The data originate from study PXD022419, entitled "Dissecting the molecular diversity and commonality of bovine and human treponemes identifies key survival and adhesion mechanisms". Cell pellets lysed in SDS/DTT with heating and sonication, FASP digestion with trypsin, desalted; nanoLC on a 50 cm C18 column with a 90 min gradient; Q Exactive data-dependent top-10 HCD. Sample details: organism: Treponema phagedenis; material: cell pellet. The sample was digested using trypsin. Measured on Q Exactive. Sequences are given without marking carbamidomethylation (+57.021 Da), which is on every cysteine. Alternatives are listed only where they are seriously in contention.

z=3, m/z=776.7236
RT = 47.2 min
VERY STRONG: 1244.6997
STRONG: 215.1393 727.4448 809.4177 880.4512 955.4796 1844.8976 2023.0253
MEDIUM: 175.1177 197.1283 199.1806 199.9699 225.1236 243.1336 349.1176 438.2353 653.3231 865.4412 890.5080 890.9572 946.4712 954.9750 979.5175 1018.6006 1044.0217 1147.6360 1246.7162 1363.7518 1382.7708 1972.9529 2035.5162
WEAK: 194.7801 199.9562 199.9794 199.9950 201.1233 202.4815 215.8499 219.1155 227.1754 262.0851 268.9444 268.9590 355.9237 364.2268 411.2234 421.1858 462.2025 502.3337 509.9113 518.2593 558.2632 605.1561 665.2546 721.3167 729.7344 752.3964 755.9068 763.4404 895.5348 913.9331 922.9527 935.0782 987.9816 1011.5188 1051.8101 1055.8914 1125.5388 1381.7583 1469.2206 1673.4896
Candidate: ELLEDAM[Oxidation]EHPEKYPQLTIR
P(correct): 99%
Other candidates: -
Mods: oxidation on M7; Formula: C102H162N26O34S; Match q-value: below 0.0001; From protein: Formate acetyltransferase (pflB, A0AAE6IX37); Location: 700-718; Precursor neutral mass: 2327.149 Da; Residues the ladder does not order: E1-L2, E4-M7, P14-Q15, L16-I18
Explained peaks: {"y1": 175.1177, "y4": 502.3337, "y6": 727.4448, "y6^2": 364.2268, "y7": 890.5080, "y8": 1018.6006, "y9": 1147.6360, "y10": 1244.6997, "y11": 1381.7583, "y12^2": 755.9068, "y16": 1972.9529, "b2": 243.1336, "y11-H2O": 1363.7518, "b2-H2O": 225.1236, "a2": 215.1393, "internal LL-CO": 199.1806, "internal LL": 227.1754, "internal PEKY": 518.2593}